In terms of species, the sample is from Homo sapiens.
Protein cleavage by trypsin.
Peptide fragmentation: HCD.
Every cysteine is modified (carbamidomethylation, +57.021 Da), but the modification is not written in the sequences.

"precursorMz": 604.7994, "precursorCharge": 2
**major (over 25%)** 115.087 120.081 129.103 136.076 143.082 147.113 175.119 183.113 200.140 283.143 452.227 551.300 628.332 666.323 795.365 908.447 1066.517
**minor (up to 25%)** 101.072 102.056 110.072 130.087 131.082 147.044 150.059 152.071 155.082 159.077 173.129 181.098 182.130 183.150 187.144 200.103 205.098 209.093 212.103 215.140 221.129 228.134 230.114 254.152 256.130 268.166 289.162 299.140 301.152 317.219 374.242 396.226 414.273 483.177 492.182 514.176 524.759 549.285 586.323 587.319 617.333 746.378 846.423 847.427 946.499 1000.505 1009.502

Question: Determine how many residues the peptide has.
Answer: Residue count: 11.

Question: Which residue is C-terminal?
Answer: Arginine (R)

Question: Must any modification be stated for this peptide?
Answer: Negative.

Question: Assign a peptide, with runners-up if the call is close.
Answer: AAGTLEDVYNR (confidence 99%)

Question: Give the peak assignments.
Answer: 175.119 -> y1+; 289.162 -> y2+; 452.227 -> y3+; 551.300 -> y4+; 666.323 -> y5+; 795.365 -> y6+; 908.447 -> y7+; 1009.502 -> y8+; 1066.517 -> y9+; 143.082 -> b2+; 200.103 -> b3+; 301.152 -> b4+; 524.759 -> y9-H2O++; 283.143 -> b4-H2O+; 396.226 -> b5-H2O+; 115.087 -> a2+; 131.082 -> int(GT-CO); 159.077 -> int(GT); 187.144 -> int(TL-CO); 212.103 -> int(AGT-H2O); 215.140 -> int(TL); 230.114 -> int(AGT); 102.056 -> imm(E); 136.076 -> imm(Y)